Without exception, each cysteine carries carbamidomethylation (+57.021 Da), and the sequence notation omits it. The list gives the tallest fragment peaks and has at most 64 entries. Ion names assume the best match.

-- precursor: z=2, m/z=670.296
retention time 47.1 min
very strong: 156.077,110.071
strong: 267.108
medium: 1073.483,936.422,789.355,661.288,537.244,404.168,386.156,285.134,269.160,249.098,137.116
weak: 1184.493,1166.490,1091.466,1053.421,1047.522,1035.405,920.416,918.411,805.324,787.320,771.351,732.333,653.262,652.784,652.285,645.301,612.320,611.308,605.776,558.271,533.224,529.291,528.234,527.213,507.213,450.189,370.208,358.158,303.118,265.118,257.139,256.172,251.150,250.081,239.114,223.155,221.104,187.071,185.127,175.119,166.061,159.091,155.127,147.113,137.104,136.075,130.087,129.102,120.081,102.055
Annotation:
156.077: y1 +H
269.160: y2 +L
370.208: y3 +T
558.271: y5 +GM
645.301: y6 +S
732.333: y7 +S
789.355: y8 +G
936.422: y9 +F
1073.483: y10 +H
537.244: y10(2+)
605.776: y11(2+) +H
267.108: b2 +EH
404.168: b3 +H
251.150: y2-H2O
771.351: y8-H2O
918.411: y9-H2O
528.234: y10-H2O(2+)
249.098: b2-H2O
386.156: b3-H2O
533.224: b4-H2O
1053.421: b10-H2O
527.213: b10-H2O(2+)
102.055: a1
239.114: a2
661.288: prec-H2O(2+)
257.139: HF-CO internal
285.134: HF internal
110.071: imm H
120.081: imm F
Peptide: EHHFGSSGMTLH
Probability: 0.99
PTMs: none; Formula: C57H82N18O18S; Theoretical neutral mass: 1338.5775 Da; Explained intensity: 75%; Bond coverage: 10 of 11; Protein: Thyroid hormone receptor-associated protein 3 (THRAP3, Q9Y2W1); Taxon: Homo sapiens; Precursor neutral mass: 1338.577 Da; Order not shown by the fragments: G8-M9

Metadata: The analysed material came from Homo sapiens. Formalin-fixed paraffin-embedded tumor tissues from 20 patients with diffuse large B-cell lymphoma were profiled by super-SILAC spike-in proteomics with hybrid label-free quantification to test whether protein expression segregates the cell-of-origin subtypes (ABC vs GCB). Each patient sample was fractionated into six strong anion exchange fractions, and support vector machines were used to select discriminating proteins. FFPE slices deparaffinised, lysed in SDS/DTT, mixed with super-SILAC standard, FASP trypsin digestion, six-fraction SAX (pH 11–3), C18 StageTips; nanoLC on 50 cm C18 column, Q Exactive data-dependent HCD (top10 batch 1, top5 batch 2). Sample conditions: material: formalin-fixed paraffin-embedded tumor tissue; clinical group: diffuse large B-cell lymphoma; mixed: patient tumor and super-SILAC cell line standard; extract: tryptic peptides, strong anion exchange fractionation. Fragmentation | HCD.